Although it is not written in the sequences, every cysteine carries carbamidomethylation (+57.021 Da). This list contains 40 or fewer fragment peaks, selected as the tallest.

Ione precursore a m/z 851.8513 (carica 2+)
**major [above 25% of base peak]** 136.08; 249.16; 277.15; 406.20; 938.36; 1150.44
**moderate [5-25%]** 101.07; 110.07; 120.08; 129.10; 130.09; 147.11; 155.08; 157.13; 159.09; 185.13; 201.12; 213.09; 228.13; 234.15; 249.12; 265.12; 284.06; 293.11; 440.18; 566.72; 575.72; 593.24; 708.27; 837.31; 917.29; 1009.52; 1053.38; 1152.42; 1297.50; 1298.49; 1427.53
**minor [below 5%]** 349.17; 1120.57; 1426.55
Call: IYEFPDTEDDEDSK
Confidence: 99%
Modifications: none
Formula: C73H103N15O32
Matched intensity: 81%
Bonds covered: 11 of 13
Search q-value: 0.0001
Organism: Danio rerio
Precursor neutral mass: 1701.688 Da
Ion assignments: imm F 120.08; y1-H2O 129.10; y1-NH3 130.09; imm Y 136.08; y1 147.11; PD internal 213.09; y2 234.15; a2 249.16; YE-CO internal 265.12; b2 277.15; YE internal 293.11; y3 349.17; b3 406.20; YEF internal 440.18; y10-H2O++ 566.72; y10++ 575.72; y5 593.24; y6 708.27; y7 837.31; y8 938.36; y9 1053.38; y10 1150.44; y11 1297.50; y12 1426.55

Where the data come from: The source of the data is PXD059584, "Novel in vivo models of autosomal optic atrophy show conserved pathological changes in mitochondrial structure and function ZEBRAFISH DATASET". organism=Danio rerio. Conditions of this sample: material: larval heads. Digestion of the proteins employed trypsin. Acquired on Q Exactive. The software merged each recognised isotope cluster into one peak at charge 1.